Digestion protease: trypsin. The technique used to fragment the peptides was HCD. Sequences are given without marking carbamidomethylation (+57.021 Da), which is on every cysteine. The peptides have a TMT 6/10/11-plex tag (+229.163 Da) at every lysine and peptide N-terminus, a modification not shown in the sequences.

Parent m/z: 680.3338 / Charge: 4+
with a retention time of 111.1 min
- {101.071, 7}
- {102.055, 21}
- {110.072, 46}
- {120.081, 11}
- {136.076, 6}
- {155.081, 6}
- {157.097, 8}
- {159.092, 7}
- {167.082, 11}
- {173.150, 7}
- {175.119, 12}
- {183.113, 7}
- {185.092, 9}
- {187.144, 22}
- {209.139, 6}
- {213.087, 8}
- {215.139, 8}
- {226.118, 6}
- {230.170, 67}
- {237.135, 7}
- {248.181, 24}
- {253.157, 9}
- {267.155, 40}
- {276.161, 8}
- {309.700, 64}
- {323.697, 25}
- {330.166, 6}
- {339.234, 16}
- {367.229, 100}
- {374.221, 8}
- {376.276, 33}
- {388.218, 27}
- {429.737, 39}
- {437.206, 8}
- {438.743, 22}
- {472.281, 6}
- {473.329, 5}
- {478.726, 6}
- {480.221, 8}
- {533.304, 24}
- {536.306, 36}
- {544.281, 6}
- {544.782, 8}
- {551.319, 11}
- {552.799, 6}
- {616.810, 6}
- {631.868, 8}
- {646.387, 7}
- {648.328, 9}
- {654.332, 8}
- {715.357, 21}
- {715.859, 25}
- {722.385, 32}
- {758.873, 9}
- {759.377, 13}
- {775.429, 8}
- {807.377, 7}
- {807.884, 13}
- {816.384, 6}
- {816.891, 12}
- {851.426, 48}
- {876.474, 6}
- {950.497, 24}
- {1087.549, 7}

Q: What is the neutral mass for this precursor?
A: Multiplying (m/z − 1.00728) by 4 gives a neutral mass of 2717.306 Da.

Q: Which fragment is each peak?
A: 376.276 = y1; 536.306 = y2; 722.385 = y3; 851.426 = y4; 950.497 = y5; 715.357 = y10^2+; 758.873 = y11^2+; 367.229 = b1; 437.206 = b5^2+; 816.384 = b13^2+; 533.304 = b3-98; 267.155 = b3-98^2+; 646.387 = b4-98; 323.697 = b4-98^2+; 775.429 = b5-98; 388.218 = b5-98^2+; 876.474 = b6-98; 438.743 = b6-98^2+; 478.726 = b6-18^2+; 552.799 = b8-98^2+; 807.377 = b13-18^2+; 339.234 = a1; 157.097 = int(SP-28); 167.082 = int(SP-18); 185.092 = int(SP); 187.144 = int(TL-28); 209.139 = int(HV-28); 215.139 = int(TL); 237.135 = int(HV); 330.166 = int(TLD); 480.221 = int(PTGSH); 102.055 = imm E; 110.072 = imm H; 159.092 = imm W; 230.170 = intact tag; 715.859 = y10^2+ iso1; 759.377 = y11^2+ iso1; 807.884 = b13-18^2+ iso1

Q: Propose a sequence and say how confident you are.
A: HPS(ph)IETLDSPTGSHVEWCK, probability 0.99